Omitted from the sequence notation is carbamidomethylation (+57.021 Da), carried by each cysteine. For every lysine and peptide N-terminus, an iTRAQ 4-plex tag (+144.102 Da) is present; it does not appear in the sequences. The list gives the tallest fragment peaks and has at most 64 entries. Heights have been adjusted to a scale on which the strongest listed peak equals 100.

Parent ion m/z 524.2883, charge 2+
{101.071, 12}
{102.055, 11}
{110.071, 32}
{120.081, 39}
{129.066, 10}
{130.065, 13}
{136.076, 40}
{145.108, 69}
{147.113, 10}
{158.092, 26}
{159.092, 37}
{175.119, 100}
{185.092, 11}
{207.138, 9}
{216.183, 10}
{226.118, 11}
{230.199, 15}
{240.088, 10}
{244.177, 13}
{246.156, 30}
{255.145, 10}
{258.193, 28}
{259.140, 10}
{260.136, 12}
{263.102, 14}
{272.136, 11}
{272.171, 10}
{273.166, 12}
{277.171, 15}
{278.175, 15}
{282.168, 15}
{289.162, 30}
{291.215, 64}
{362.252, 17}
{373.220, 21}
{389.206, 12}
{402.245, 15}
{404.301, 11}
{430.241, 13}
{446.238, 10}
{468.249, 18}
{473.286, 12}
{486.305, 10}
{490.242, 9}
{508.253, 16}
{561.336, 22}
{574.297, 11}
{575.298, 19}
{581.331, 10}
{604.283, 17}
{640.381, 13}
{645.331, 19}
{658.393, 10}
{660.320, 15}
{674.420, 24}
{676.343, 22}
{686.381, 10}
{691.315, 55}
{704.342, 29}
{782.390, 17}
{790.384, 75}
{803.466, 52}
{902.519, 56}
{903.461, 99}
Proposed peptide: LVSWEGGR 0.98
Modifications: only the fixed ones | Calculated monoisotopic mass: 1046.5631 Da | Error: -1.0 ppm | Matched intensity: 32% | Order not fixed by the main ion series: W4-E5
Annotated peaks: immonium E at 102.06, whole tag at 145.11, y1-NH3+ at 158.09, immonium W at 159.09, y1+ at 175.12, a1+ at 230.20, b1+ at 258.19, y3-NH3+ at 272.14, y3+ at 289.16, y5+ at 604.28, y6+ at 691.32, y7+ at 790.38

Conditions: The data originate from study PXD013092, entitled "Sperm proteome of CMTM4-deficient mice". Species of origin: Mus musculus. Recorded for this sample: material: sperm; itraq mix: Cmtm4 knockout and wild type. Protease for the digest: trypsin. Instrument of acquisition: Q Exactive.